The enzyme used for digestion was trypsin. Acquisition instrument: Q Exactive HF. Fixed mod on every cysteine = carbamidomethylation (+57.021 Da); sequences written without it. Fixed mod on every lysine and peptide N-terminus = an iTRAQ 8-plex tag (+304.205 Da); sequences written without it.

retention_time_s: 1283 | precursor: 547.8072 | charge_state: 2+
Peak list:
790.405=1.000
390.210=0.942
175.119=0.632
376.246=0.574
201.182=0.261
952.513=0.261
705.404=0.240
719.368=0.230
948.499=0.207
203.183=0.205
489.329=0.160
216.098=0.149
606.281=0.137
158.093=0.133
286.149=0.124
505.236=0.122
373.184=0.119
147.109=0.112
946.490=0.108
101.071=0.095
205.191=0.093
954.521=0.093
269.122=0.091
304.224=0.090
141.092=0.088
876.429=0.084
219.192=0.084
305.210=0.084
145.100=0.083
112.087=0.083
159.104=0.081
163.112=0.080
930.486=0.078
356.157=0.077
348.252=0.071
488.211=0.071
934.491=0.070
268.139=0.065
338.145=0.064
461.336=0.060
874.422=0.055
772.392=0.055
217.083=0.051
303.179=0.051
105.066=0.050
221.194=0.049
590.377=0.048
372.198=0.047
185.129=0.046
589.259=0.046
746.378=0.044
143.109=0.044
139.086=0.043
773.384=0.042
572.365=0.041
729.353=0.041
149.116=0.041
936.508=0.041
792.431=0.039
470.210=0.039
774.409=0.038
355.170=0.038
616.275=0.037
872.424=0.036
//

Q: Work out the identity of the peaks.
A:
101.071	imm. Q
112.087	imm. R-NH3
158.093	y1-NH3
175.119	y1
216.098	internal SQ
217.083	internal TD
286.149	y2-NH3
303.179	y2
305.210	tag ion
348.252	a1
372.198	y3-H2O
373.184	y3-NH3
376.246	b1
390.210	y3
461.336	a2
488.211	y4-NH3
489.329	b2
505.236	y4
572.365	b3-H2O
589.259	y5-NH3
590.377	b3
606.281	y5
705.404	b4
719.368	y6
792.431	b5

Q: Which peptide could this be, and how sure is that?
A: ALTDSQR (confidence 0.99)

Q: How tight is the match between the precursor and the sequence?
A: With a calculated m/z of 547.8090, the error comes to -3.3 ppm.

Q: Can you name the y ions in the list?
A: y1, y2, y3, y4, y5 and y6.

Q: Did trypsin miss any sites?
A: It has none.